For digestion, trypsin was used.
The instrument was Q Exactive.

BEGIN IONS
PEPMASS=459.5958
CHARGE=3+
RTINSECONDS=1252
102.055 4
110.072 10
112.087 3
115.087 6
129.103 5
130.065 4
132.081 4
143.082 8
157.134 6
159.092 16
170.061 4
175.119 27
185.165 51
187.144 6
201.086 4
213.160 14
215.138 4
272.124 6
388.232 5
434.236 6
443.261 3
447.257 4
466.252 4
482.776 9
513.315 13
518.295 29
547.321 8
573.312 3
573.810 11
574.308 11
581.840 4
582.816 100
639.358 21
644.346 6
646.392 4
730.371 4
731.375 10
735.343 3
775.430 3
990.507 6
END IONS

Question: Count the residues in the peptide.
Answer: 13 residues in total.

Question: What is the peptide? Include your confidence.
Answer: {"VIEAAASLRGPHR": "confident, 99%"}

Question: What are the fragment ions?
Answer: 102.055: immonium E, 110.072: immonium H, 112.087: immonium R-NH3, 175.119: y1, 185.165: a2, 201.086: int EA, 213.160: b2, 447.257: y8 2+, 466.252: y4, 482.776: y9 2+, 518.295: y10 2+, 573.810: y11-H2O 2+, 574.308: y11-NH3 2+, 582.816: y11 2+, 639.358: y12 2+
Likely also present: AAEVLTASR (2+), giving 143.082: b2, 272.124: b3, 434.236: y4, 547.321: y5, 646.392: y6, 775.430: y7